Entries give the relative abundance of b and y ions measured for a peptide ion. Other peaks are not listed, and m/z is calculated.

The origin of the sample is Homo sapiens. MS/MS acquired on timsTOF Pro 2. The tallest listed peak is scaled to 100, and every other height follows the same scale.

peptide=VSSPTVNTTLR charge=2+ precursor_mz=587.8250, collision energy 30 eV
- 288.203 | 20 [y(2)]
- 389.251 | 4 [y(3)]
- 472.240 | 6 [b(5)]
- 490.298 | 100 [y(4)]
- 571.309 | 24 [b(6)]
- 604.341 | 29 [y(5)]
- 703.410 | 29 [y(6)]
- 786.399 | 6 [b(8)]
- 804.457 | 51 [y(7)]
- 887.447 | 19 [b(9)]
- 901.510 | 84 [y(8)]
- 988.542 | 35 [y(9)]
- 1075.574 | 28 [y(10)]

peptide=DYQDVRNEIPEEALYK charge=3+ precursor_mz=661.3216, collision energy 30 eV
- 407.156 | 14 [b(3)]
- 423.260 | 10 [y(3)]
- 425.221 | 26 [y(7) 2+]
- 446.201 | 34 [b(7) 2+]
- 494.297 | 16 [y(4)]
- 510.723 | 55 [b(8) 2+]
- 522.183 | 30 [b(4)]
- 567.265 | 20 [b(9) 2+]
- 603.306 | 2 [y(10) 2+]
- 615.791 | 2 [b(10) 2+]
- 621.251 | 8 [b(5)]
- 623.340 | 13 [y(5)]
- 681.357 | 16 [y(11) 2+]
- 730.891 | 20 [y(12) 2+]
- 752.383 | 11 [y(6)]
- 777.353 | 7 [b(6)]
- 780.352 | 6 [b(13) 2+]
- 788.404 | 9 [y(13) 2+]
- 849.435 | 100 [y(7)]
- 852.434 | 22 [y(14) 2+]
- 891.396 | 14 [b(7)]
- 962.519 | 11 [y(8)]
- 1020.438 | 14 [b(8)]
- 1133.522 | 18 [b(9)]

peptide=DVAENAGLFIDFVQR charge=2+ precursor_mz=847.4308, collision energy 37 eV
- 286.140 | 71 [b(3)]
- 303.178 | 54 [y(2)]
- 402.246 | 57 [y(3)]
- 529.225 | 55 [b(5)]
- 549.314 | 60 [y(4)]
- 600.262 | 80 [b(6)]
- 664.341 | 60 [y(5)]
- 770.368 | 10 [b(8)]
- 777.425 | 91 [y(6)]
- 917.436 | 56 [b(9)]
- 924.494 | 100 [y(7)]
- 1030.520 | 24 [b(10)]
- 1094.599 | 88 [y(9)]
- 1165.636 | 10 [y(10)]
- 1279.679 | 23 [y(11)]
- 1408.722 | 53 [y(12)]
- 1479.759 | 31 [y(13)]

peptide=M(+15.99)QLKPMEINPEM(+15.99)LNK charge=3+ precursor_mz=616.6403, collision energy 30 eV
- 261.156 | 24 [y(2)]
- 373.190 | 12 [b(6) 2+]
- 374.189 | 27 [y(6) 2+]
- 431.210 | 29 [y(7) 2+]
- 494.254 | 11 [b(8) 2+]
- 521.275 | 18 [y(4)]
- 551.275 | 44 [b(9) 2+]
- 552.274 | 31 [y(9) 2+]
- 650.318 | 14 [y(5)]
- 664.323 | 23 [b(11) 2+]
- 666.320 | 19 [y(11) 2+]
- 730.368 | 41 [y(12) 2+]
- 745.374 | 19 [b(6)]
- 747.371 | 100 [y(6)]
- 786.910 | 19 [y(13) 2+]
- 850.939 | 12 [y(14) 2+]
- 851.404 | 18 [b(14) 2+]
- 861.413 | 32 [y(7)]
- 874.416 | 25 [b(7)]
- 974.498 | 19 [y(8)]
- 987.500 | 28 [b(8)]
- 1101.543 | 4 [b(9)]
- 1103.540 | 11 [y(9)]

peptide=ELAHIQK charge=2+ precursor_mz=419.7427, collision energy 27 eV
- 388.255 | 72 [y(3)]
- 451.230 | 40 [b(4)]
- 525.314 | 61 [y(4)]
- 564.314 | 47 [b(5)]
- 596.352 | 100 [y(5)]
- 692.373 | 52 [b(6)]
- 709.436 | 75 [y(6)]

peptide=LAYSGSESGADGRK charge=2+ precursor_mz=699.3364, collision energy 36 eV
- 348.192 | 56 [b(3)]
- 360.235 | 55 [y(3)]
- 603.321 | 53 [y(6)]
- 690.353 | 75 [y(7)]
- 819.396 | 100 [y(8)]
- 906.428 | 45 [y(9)]
- 923.411 | 11 [b(10)]
- 963.449 | 98 [y(10)]
- 1038.438 | 26 [b(11)]
- 1050.481 | 30 [y(11)]
- 1213.544 | 12 [y(12)]

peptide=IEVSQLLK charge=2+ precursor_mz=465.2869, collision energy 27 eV
- 243.134 | 8 [b(2)]
- 260.197 | 13 [y(2)]
- 342.202 | 7 [b(3)]
- 373.281 | 1 [y(3)]
- 429.234 | 11 [b(4)]
- 501.340 | 4 [y(4)]
- 557.293 | 5 [b(5)]
- 588.372 | 25 [y(5)]
- 670.377 | 6 [b(6)]
- 687.440 | 100 [y(6)]
- 783.461 | 2 [b(7)]
- 816.483 | 56 [y(7)]

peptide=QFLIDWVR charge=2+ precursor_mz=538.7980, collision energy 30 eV
- 389.218 | 39 [b(3)]
- 460.267 | 82 [y(3)]
- 575.294 | 100 [y(4)]
- 688.378 | 60 [y(5)]
- 801.462 | 35 [y(6)]
- 902.477 | 48 [b(7)]
- 948.530 | 37 [y(7)]

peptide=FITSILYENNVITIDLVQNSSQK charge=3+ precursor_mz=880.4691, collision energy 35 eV
- 362.203 | 42 [y(3)]
- 362.207 | 16 [b(3)]
- 449.235 | 42 [y(4)]
- 449.239 | 30 [b(4)]
- 562.324 | 55 [b(5)]
- 1039.542 | 100 [y(18) 2+]
- 1096.084 | 52 [y(19) 2+]
- 1139.600 | 53 [y(20) 2+]
- 1190.124 | 48 [y(21) 2+]

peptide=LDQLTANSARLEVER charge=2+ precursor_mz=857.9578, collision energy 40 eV
- 304.162 | 61 [y(2)]
- 357.177 | 100 [b(3)]
- 403.230 | 74 [y(3)]
- 645.357 | 12 [y(5)]
- 914.458 | 50 [b(9)]
- 1245.655 | 47 [y(11)]

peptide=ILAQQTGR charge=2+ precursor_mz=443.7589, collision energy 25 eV
- 227.175 | 7 [b(2)]
- 232.140 | 7 [y(2)]
- 298.213 | 4 [b(3)]
- 333.188 | 9 [y(3)]
- 426.271 | 8 [b(4)]
- 461.247 | 8 [y(4)]
- 554.330 | 1 [b(5)]
- 589.305 | 27 [y(5)]
- 655.377 | 2 [b(6)]
- 660.342 | 100 [y(6)]
- 773.426 | 17 [y(7)]

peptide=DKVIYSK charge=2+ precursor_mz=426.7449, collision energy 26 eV
- 234.145 | 65 [y(2)]
- 343.198 | 74 [b(3)]
- 397.208 | 96 [y(3)]
- 456.282 | 32 [b(4)]
- 510.292 | 100 [y(4)]
- 609.361 | 80 [y(5)]
- 619.345 | 64 [b(5)]
- 706.377 | 19 [b(6)]

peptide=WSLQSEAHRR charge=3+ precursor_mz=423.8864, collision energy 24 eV
- 274.119 | 6 [b(2)]
- 334.683 | 7 [y(5) 2+]
- 378.199 | 36 [y(6) 2+]
- 387.203 | 7 [b(3)]
- 442.228 | 8 [y(7) 2+]
- 468.279 | 5 [y(3)]
- 498.770 | 40 [y(8) 2+]
- 515.261 | 7 [b(4)]
- 539.316 | 6 [y(4)]
- 542.286 | 100 [y(9) 2+]
- 548.270 | 8 [b(9) 2+]
- 668.359 | 3 [y(5)]
- 731.336 | 8 [b(6)]
- 755.391 | 8 [y(6)]
- 802.373 | 10 [b(7)]
- 883.449 | 4 [y(7)]